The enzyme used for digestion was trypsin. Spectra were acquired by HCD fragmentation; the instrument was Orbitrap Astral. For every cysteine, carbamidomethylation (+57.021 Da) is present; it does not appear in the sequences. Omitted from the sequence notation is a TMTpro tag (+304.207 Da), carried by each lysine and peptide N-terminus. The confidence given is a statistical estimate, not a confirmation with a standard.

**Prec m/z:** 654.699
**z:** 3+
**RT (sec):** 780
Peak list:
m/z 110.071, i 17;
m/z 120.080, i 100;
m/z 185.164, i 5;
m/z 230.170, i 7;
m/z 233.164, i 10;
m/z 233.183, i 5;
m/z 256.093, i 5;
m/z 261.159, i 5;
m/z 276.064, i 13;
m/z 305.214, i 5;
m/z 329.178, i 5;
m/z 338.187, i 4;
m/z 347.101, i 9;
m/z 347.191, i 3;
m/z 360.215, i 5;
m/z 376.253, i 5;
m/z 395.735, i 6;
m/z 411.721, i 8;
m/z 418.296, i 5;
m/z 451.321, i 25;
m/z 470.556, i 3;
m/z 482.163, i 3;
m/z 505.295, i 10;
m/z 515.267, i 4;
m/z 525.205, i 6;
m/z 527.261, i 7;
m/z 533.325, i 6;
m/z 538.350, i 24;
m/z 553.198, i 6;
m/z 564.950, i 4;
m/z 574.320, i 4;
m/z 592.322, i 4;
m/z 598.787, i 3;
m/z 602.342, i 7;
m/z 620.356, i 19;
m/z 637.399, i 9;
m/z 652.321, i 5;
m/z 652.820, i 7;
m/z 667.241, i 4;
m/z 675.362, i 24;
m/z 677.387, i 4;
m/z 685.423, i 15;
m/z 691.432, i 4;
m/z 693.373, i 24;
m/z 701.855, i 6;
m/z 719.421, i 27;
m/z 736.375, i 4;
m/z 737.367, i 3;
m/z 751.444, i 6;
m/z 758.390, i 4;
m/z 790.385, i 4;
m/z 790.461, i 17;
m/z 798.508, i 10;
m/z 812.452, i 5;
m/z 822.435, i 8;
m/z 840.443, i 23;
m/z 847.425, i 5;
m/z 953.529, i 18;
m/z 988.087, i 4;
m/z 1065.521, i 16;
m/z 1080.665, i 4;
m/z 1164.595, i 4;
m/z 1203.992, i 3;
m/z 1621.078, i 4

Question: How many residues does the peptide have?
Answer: 12 residues.

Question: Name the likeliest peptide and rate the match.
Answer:
* LDSVACDVLFSK [99%]

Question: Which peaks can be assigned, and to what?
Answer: y1 (451.321), y2 (538.350), y3 (685.423), y4 (798.508), b1 (418.296), b2 (533.325), b3 (620.356), b4 (719.421), b5 (790.461), b7 (1065.521), b8 (1164.595), b3-18 (602.342), a4 (691.432), int LF-28 (233.164), int LF (261.159), int CD (276.064), int ACD (347.101), imm. F (120.080), whole tag (305.214)

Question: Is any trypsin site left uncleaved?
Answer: Zero.